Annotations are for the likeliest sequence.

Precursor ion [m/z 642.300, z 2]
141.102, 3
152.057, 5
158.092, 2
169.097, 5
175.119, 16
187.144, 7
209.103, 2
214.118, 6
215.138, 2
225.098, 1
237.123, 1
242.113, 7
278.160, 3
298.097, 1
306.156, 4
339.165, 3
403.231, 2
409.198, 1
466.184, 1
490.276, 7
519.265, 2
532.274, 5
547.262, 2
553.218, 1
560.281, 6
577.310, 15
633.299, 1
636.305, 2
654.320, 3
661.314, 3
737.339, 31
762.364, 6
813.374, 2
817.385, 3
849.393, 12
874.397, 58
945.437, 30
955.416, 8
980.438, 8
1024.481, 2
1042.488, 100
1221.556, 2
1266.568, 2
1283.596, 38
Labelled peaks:
- int(PA-CO), 141.102
- y1-NH3, 158.092
- int(PA), 169.097
- y1, 175.119
- int(AH), 209.103
- a2, 214.118
- b2, 242.113
- int(HC(cam)), 298.097
- int(PAH), 306.156
- b3, 339.165
- int(PAHC(cam)), 466.184
- y4, 490.276
- a5, 519.265
- b5, 547.262
- int(PAHC(cam)S), 553.218
- y5-NH3, 560.281
- y5, 577.310
- prec-H2O(2+), 633.299
- y6, 737.339
- y7, 874.397
- y8, 945.437
- y9-H2O, 1024.481
- y9, 1042.488
- prec, 1283.596
Sequence: (fo)-NVPAHC(cam)SPAFR
Conf.: good, 85%
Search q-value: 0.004
Source protein: Small ribosomal subunit protein uS17 (rps-11, Q20206)
Protein positions: 105-115
Species: Caenorhabditis elegans
Precursor neutral mass: 1282.585 Da

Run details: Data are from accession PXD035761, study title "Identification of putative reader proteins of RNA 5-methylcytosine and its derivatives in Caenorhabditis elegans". The analysed material came from Caenorhabditis elegans. Recorded for this sample: material: whole worm lysate, RNA bait pulldown; time: gravid adult; medium: NGM plates with E. coli HB101. The enzyme used for digestion was trypsin. Spectrometer: Q Exactive. Charge deconvolution was applied to those fragments whose charge was readable.